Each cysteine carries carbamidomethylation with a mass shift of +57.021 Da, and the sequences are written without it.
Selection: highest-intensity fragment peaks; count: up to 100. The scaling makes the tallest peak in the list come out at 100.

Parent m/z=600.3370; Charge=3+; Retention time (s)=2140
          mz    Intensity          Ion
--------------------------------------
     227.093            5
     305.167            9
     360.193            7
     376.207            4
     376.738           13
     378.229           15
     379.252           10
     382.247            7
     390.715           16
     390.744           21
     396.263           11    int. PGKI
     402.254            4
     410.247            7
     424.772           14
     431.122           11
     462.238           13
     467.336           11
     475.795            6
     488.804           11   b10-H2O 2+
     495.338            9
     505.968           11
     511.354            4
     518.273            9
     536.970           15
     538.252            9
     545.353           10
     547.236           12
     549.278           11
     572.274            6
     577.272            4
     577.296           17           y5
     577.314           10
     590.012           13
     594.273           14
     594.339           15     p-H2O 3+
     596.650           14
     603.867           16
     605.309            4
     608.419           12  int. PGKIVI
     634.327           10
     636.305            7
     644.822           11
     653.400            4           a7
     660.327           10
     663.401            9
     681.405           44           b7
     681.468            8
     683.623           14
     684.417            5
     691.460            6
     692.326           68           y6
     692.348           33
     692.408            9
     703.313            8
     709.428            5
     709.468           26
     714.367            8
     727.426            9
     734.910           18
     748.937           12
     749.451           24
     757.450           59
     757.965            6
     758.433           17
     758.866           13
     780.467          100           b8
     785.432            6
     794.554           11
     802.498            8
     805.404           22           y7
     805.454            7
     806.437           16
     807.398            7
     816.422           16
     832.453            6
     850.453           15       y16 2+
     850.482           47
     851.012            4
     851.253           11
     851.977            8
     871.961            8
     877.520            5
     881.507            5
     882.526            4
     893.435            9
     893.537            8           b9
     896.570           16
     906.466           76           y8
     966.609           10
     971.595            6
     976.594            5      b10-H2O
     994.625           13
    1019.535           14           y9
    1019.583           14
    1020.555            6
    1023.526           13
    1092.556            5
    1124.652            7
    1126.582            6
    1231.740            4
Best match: VGEPGKIVITIDNQTSK
Assignment confidence: 90%
Not ruled out: none
PTMs: none; Formula: C78H135N21O27; Calculated monoisotopic mass: 1797.9836 Da; Error: +3.1 ppm; Share of listed intensity explained: 31%; Bonds covered: 7 of 16; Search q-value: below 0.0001; Observed mass: 1797.989 Da; Residues the ladder does not order: G2-I7, N13-K17

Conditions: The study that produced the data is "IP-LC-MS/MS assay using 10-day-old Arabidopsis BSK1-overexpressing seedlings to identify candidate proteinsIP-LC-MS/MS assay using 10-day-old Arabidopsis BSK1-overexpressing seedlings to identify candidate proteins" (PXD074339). The sample analysed here came from Arabidopsis thaliana. Conditions of this sample: material: seedlings; time: 10 days; extract: anti-GFP immunoprecipitation. Digestion was done with trypsin. Acquired on timsTOF Pro with CID.